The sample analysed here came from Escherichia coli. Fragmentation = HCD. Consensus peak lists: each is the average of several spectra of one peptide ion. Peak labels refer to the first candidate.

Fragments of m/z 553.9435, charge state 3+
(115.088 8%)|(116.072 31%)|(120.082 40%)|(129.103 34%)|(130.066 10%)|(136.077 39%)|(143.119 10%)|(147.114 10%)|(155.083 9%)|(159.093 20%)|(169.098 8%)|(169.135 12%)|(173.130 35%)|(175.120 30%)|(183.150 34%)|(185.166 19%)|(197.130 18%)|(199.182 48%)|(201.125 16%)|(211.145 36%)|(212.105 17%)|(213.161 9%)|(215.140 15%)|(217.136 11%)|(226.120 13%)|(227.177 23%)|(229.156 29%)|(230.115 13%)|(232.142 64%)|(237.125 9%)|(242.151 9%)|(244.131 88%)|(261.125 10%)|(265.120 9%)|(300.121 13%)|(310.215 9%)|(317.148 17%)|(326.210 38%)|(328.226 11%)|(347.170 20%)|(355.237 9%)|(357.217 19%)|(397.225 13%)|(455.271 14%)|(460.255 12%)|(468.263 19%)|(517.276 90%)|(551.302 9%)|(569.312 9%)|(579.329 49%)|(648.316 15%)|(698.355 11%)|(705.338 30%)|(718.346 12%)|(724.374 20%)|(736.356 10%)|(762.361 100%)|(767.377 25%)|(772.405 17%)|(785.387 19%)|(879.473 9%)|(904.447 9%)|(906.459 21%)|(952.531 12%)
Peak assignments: 175.12 = y1; 232.14 = y2; 347.17 = y3; 460.26 = y4; 517.28 = y5; 648.32 = y6; 705.34 = y7; 762.36 = y8; 211.15 = b2; 397.23 = b3; 468.26 = b4; 569.31 = b5; 698.36 = b6; 785.39 = b7; 551.30 = b5-H2O; 767.38 = b7-H2O; 183.15 = a2; 159.09 = immonium W
Peptide: PIWATESIGGMGLDGR (0.99)
Monoisotopic mass: 1658.8086 Da
Intensity explained: 39%
Protein match: Formate acetyltransferase 1 (pflB, P09373)
Protein positions: 332-347
Residues the ladder does not order: P1-I2